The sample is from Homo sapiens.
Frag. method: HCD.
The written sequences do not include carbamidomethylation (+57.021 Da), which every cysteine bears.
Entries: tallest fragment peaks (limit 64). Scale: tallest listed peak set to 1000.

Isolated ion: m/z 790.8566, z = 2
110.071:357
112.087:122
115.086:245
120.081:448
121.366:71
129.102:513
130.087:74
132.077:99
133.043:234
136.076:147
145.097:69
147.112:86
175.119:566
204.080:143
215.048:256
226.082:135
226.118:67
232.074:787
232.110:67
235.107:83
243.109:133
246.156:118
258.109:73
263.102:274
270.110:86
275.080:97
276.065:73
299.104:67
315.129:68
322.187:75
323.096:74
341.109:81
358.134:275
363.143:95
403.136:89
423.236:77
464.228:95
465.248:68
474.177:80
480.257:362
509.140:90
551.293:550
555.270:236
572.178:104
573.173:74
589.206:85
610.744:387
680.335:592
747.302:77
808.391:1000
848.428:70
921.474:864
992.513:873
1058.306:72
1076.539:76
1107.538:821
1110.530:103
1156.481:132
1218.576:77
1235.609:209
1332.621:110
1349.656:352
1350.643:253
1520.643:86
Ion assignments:
m/z 808.391: y7
m/z 992.513: y9
m/z 921.474: y8
m/z 1107.538: y10
m/z 232.074: b2
m/z 680.335: y6
m/z 175.119: y1
m/z 551.293: y5
m/z 120.081: immonium F
m/z 480.257: y4
m/z 1349.656: y12
m/z 358.134: internal-NQD
m/z 133.043: immonium C(cam)
m/z 1235.609: y11
m/z 204.080: a2
m/z 243.109: internal-NQ
m/z 112.087: immonium R-NH3
m/z 1332.621: y12-NH3
m/z 572.178: b5-NH3
m/z 275.080: internal-CN
m/z 403.136: internal-CNQ
m/z 589.206: b5
m/z 474.177: b4
m/z 423.236: y3
m/z 1218.576: y11-NH3
m/z 322.187: y2
m/z 258.109: internal-QE
m/z 315.129: internal-QDA
Proposed sequence: ACNQDALQEAGTFR
Certainty: almost certain, 99%
Chemical formula: C64H101N21O24S; Theoretical neutral mass: 1579.7049 Da; Error: -4.0 ppm; Share of listed intensity explained: 65%; Residues the ladder does not order: A1-C2